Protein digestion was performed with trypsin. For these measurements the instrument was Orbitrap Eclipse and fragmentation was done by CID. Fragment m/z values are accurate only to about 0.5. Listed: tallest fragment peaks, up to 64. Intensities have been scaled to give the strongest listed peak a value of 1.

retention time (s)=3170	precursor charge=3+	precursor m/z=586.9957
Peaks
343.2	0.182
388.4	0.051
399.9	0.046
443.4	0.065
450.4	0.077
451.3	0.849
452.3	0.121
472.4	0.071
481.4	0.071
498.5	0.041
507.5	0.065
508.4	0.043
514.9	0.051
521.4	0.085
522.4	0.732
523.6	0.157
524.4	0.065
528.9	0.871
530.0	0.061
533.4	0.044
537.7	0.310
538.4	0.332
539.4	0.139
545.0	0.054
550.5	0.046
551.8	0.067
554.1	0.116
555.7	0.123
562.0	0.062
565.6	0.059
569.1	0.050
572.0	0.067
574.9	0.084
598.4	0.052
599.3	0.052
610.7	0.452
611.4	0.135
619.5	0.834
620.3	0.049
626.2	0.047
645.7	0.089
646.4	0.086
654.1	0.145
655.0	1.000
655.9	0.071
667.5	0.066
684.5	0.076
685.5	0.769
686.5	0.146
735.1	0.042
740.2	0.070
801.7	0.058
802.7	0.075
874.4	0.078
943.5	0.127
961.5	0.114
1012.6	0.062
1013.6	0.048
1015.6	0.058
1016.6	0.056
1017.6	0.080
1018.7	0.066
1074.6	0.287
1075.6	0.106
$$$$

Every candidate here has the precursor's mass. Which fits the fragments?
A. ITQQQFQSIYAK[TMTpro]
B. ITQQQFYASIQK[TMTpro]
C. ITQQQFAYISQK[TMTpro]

Answer A: ITQQQFQSIYAK[TMTpro]. Count the b and y ions that match: 12 for A, 5 for B and 5 for C.

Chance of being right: 0.99
Assignments:
b11++	655.0
b9-H2O++	528.9
y1	451.3
b10++	619.5
y3	685.5
y2	522.4
b9++	537.7
b9	1074.6
b3	343.2
y3 M+1	686.5
b8-H2O	943.5
y1 M+1	452.3
b8	961.5
b9 M+1	1075.6
b7	874.4
b8++	481.4
y3-H2O	667.5
y6++	507.5